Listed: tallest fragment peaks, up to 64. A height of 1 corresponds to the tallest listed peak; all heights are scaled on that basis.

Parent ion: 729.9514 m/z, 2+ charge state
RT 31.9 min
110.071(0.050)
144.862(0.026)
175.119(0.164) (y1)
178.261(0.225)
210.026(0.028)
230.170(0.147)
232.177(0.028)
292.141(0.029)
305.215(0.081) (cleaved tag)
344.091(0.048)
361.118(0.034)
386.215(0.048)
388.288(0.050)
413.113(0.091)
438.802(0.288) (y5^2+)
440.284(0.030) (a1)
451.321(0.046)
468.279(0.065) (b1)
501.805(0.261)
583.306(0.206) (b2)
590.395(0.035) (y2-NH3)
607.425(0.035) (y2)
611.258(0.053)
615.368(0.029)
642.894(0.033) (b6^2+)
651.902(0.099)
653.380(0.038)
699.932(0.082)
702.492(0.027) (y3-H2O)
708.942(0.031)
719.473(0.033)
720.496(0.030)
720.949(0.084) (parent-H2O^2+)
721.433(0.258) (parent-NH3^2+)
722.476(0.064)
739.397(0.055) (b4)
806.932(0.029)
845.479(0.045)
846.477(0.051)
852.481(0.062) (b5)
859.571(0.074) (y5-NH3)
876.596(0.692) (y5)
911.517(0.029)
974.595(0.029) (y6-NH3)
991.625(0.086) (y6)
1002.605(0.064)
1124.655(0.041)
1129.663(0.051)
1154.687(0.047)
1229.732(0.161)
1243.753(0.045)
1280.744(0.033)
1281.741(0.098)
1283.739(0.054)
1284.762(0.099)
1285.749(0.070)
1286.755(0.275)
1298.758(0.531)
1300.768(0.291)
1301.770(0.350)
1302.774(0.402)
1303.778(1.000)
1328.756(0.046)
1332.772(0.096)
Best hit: (tmtpro)-YDGVIK(tmtpro)R
Probability correct: 0.99
Modified residues: a TMTpro tag on the N-terminus and a TMTpro tag on K6 | Formula: C54[13C]14H113N13[15N]4O17 | Bonds covered: 5 of 6 | Source protein: Lipoamide acyltransferase component of branched-chain alpha-keto acid dehydrogenase complex, mitochondrial (Dbt, P53395) | Taxon: Mus musculus | Precursor neutral mass: 1457.888 Da

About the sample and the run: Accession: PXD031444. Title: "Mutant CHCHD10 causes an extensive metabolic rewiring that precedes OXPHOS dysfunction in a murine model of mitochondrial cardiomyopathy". Species sampled: Mus musculus. The sample: material: heart. For digestion, trypsin was used. Fragment spectra were generated by HCD and measured on Orbitrap Fusion Lumos.